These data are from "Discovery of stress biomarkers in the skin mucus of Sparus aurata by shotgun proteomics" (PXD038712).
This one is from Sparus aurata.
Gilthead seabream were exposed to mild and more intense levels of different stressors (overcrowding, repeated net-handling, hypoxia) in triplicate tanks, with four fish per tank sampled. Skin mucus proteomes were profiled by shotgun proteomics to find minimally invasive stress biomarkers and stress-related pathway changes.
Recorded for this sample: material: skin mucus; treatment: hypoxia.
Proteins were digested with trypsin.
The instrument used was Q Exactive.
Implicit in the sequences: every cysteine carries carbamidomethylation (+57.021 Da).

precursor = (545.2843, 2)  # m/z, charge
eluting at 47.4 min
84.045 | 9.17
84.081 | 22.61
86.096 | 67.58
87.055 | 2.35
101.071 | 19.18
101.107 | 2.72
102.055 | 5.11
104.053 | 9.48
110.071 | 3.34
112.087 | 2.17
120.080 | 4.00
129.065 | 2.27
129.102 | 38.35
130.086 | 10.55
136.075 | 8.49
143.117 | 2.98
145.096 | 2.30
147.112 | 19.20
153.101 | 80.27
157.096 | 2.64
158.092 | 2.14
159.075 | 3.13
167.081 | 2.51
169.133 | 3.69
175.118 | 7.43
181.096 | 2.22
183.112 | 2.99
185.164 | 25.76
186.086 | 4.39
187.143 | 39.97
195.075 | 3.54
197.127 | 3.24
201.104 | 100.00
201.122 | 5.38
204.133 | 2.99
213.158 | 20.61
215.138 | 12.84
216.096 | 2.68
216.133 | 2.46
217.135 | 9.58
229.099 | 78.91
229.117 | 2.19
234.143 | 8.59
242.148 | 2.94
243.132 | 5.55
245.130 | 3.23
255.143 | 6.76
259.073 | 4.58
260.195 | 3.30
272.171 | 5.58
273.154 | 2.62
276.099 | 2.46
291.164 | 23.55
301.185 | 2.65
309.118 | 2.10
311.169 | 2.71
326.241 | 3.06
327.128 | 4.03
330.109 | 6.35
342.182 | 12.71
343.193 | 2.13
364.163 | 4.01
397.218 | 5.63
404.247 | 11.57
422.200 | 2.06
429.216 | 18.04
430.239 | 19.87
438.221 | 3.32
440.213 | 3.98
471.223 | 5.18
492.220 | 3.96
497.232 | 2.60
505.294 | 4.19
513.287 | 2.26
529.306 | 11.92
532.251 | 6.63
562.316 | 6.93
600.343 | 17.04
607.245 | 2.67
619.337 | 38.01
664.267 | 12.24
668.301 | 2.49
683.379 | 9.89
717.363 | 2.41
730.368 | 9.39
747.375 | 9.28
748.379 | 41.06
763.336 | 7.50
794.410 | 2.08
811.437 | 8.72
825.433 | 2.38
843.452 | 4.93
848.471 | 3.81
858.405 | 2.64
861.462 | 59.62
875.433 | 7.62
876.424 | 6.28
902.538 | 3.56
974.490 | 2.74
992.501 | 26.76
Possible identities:
1) PMLEGGTLGSK (prob. 0.99)
Formula: C46H80N12O16S; Precursor error: +0.4 ppm; Cleavages seen: 10 of 10; From protein: E1 ubiquitin-activating enzyme (uba7, A0A671XK77); Stretches of unproven order: none
Marked peaks: a2 = 201.104, b2 = 229.099, imm(L/I) = 86.096, y9 = 861.462, y8 = 748.379, int. TL-CO = 187.143, y1-H2O = 129.102, y7 = 619.337, y10 = 992.501, y3 = 291.164, imm(K-NH3) = 84.081, y1 = 147.112, int. TL = 215.138, b3 = 342.182, y4 = 404.247, y1-NH3 = 130.086, int. ML-CO = 217.135, imm(M) = 104.053, y8-H2O = 730.368, imm(E-H2O) = 84.045, y2 = 234.143, y6 = 562.316, int. LE = 243.132, b4 = 471.223, imm(E) = 102.055, y9-H2O = 843.452, y5 = 505.294, int. TL-H2O = 197.127, int. ML = 245.130, int. GT = 159.075, y10-H2O = 974.490, imm(K) = 101.107, int. GGT = 216.096, y3-H2O = 273.154, b7-H2O = 668.301, y2-H2O = 216.133